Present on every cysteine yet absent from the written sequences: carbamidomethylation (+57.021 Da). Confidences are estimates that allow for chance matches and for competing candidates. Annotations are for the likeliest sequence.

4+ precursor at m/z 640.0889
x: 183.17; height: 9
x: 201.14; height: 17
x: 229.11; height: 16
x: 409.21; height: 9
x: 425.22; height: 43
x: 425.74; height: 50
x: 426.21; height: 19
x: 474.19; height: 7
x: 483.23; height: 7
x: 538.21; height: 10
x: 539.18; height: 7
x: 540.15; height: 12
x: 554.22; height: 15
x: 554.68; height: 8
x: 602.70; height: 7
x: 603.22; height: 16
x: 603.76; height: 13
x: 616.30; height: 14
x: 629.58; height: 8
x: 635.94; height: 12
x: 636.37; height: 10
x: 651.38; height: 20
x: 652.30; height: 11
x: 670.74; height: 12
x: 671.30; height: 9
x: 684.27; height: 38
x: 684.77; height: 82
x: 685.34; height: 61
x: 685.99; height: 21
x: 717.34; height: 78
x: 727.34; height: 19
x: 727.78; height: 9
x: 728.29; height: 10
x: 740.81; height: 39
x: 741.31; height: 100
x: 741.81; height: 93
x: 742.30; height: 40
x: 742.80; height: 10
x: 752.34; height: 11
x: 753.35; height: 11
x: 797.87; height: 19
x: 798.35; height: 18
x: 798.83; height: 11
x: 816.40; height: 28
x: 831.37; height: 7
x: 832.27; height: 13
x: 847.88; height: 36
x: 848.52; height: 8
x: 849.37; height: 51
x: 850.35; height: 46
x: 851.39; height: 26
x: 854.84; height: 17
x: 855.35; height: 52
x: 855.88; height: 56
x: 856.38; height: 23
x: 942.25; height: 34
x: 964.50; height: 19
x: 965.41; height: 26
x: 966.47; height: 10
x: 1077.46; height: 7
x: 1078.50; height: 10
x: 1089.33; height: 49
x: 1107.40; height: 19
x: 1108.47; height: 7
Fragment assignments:
ion	m/z
y2-NH3	229.11
y3	409.21
y7^2+	425.22
y8^2+	483.23
y4	538.21
b9^2+	554.22
b16^3+	636.37
y5	651.38
b6-H2O	671.30
b11^2+	684.77
b12^2+	741.31
y6	752.34
b13^2+	797.87
y7-H2O	831.37
y7-NH3	832.27
y7	849.37
b14^2+	855.35
y8	964.50
y9	1077.46
b9	1107.40
b9 isotope	1108.47
Call: KGENFIFRDPYLLDPTLEYVK
Estimated probability: 99%
Alternative assignments: none
Modified residues: none; Molecular formula: C121H181N27O34; Calculated monoisotopic mass: 2556.3264 Da; Intensity explained: 33%; Species: Mus musculus; Order not fixed by the main ion series: K1-D9, P10-Y11, Y19-K21

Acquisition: organism=Mus musculus. Enzyme used for proteolysis: trypsin. Measured on Orbitrap Fusion Lumos (HCD). Low-resolution MS/MS; allow 0.5 m/z on fragment masses.